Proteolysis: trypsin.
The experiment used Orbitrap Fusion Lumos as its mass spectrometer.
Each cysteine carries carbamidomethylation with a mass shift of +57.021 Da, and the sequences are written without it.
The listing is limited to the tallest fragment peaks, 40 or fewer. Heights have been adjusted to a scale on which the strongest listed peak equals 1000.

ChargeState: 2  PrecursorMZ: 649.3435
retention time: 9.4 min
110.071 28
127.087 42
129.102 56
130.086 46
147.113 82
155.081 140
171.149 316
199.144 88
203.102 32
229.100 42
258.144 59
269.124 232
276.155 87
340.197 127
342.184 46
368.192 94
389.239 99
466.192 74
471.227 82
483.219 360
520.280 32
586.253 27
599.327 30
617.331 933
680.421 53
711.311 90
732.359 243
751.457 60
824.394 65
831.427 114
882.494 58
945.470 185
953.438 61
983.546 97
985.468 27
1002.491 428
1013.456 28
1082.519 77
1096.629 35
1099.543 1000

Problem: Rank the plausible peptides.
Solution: VVPGNVDPMLEK
Confidence: very high, 99%

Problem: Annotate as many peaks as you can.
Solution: 127.09 (PG-CO internal), 129.10 (y1-H2O), 130.09 (y1-NH3), 147.11 (y1), 155.08 (PG internal), 171.15 (a2), 199.14 (b2), 229.10 (PM internal), 258.14 (y2-H2O), 269.12 (PGN internal), 276.16 (y2), 342.18 (PML internal), 368.19 (VPGN internal), 389.24 (y3), 471.23 (PMLE internal), 483.22 (PGNVD internal), 520.28 (y4), 599.33 (y5-H2O), 617.33 (y5), 732.36 (y6), 831.43 (y7), 945.47 (y8), 985.47 (y9-NH3), 1002.49 (y9), 1082.52 (y10-NH3), 1099.54 (y10)

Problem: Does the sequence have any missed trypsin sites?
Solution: Zero.

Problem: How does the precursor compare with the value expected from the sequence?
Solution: The error is -1.8 ppm relative to the theoretical m/z of 649.3447.